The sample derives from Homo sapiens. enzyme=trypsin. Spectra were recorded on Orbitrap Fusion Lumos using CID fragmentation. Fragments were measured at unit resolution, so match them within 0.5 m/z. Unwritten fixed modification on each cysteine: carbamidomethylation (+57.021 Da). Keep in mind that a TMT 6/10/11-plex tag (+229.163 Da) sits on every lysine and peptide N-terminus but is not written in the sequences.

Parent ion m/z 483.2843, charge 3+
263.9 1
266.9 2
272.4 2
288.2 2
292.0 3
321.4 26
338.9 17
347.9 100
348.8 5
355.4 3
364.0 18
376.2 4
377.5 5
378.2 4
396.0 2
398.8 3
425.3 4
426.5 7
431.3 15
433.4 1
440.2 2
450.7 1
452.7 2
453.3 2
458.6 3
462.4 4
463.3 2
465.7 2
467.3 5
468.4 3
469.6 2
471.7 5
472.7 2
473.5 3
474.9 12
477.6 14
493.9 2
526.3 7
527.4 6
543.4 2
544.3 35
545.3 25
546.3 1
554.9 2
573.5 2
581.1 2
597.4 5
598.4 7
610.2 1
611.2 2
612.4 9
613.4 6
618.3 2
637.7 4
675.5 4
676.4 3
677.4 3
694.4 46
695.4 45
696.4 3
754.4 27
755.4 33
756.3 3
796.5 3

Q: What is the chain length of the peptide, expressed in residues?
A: It has 11 residues.

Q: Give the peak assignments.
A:
425.3  y3
597.4  y5
694.4  y6
347.9  y6^2+
544.3  b3
754.4  b5
321.4  y9^3+ or b4^2+
338.9  y6-H2O^2+ or y10-H2O^3+
477.6  precursor-H2O^3+

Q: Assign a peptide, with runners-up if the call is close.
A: WAGPLPATHLR
Chance of being right: 0.99
Alternative assignments: none found